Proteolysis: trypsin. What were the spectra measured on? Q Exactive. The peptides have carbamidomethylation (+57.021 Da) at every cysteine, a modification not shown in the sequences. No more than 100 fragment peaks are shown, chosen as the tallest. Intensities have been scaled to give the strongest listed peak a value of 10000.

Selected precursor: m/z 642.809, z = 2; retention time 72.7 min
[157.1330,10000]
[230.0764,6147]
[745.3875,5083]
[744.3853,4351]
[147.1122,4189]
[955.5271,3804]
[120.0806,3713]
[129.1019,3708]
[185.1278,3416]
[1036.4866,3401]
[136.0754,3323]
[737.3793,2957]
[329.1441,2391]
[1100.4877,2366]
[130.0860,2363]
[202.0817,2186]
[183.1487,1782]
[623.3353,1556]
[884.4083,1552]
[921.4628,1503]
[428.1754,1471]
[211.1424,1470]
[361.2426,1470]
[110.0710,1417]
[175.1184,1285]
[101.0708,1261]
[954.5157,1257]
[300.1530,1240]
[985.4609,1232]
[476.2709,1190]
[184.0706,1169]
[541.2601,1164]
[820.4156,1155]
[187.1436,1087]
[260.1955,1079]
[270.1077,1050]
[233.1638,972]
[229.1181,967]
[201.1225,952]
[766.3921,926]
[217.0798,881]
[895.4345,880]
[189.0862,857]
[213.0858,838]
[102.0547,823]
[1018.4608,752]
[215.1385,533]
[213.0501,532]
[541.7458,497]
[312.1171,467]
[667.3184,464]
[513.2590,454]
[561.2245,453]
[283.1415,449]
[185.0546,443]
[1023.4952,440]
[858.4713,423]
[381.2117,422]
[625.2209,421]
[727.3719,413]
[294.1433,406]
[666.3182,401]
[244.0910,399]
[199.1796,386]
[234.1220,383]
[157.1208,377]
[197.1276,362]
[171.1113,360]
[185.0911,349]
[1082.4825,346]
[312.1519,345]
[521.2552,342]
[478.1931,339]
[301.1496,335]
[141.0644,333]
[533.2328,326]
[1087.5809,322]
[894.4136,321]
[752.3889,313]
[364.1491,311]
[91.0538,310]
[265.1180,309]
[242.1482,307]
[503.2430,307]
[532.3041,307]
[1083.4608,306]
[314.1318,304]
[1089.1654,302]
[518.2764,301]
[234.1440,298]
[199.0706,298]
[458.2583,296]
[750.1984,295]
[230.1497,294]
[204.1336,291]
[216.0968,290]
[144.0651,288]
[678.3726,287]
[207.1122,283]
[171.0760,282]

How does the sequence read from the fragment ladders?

A precursor at m/z 642.809 with charge 2+ means a neutral mass of 1283.603 Da.

With water plus a proton (19.018) as the starting point, the y ladder from the C-terminus reads:
y1 147.1122: +128.0944 = K
y2 260.1955: +113.0833 = L/I
y3 361.2426: +101.0471 = T
y4 476.2709: +115.0283 = D
y5 623.3353: +147.0644 = F
y6 737.3793: +114.0440 = N
y7 884.4083: +147.0290 = M(+15.99)
y8 985.4609: +101.0526 = T
y9 1100.4877: +115.0268 = D
From the last y ion to the intact peptide (MH+): 184.12 = a gap that fits A + L/I (order open)

Beginning at a proton (1.007), read the b ions from the N-terminus:
b2 185.1278: +184.1205 = a gap that fits A + L/I (order open)
b3 300.1530: +115.0252 = D

These singly charged ions give only part of the sequence: <184.1205>DTM[+15.9949]NFDTLK. Any L could be I.

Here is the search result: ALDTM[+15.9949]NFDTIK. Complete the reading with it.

- AL: calculated 184.121, observed 184.1205
Peptide mass: 1283.607 Da (calculated).

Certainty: high
Peak labels: imm(F) at 120.0806, y1-H2O at 129.1019, y1-NH3 at 130.0860, y1 at 147.1122, a2 at 157.1330, b2 at 185.1278, y2 at 260.1955, b3 at 300.1530, y3 at 361.2426, int FDT at 364.1491, y4-H2O at 458.2583, y4 at 476.2709, int NFDT at 478.1931, y9-H2O²⁺ at 541.7458, y5 at 623.3353, y6 at 737.3793, y7-CH4SO at 820.4156, y7 at 884.4083, y8-CH4SO at 921.4628, y8 at 985.4609, y9-CH4SO at 1036.4866, y9-H2O at 1082.4825, y9-NH3 at 1083.4608, y9 at 1100.4877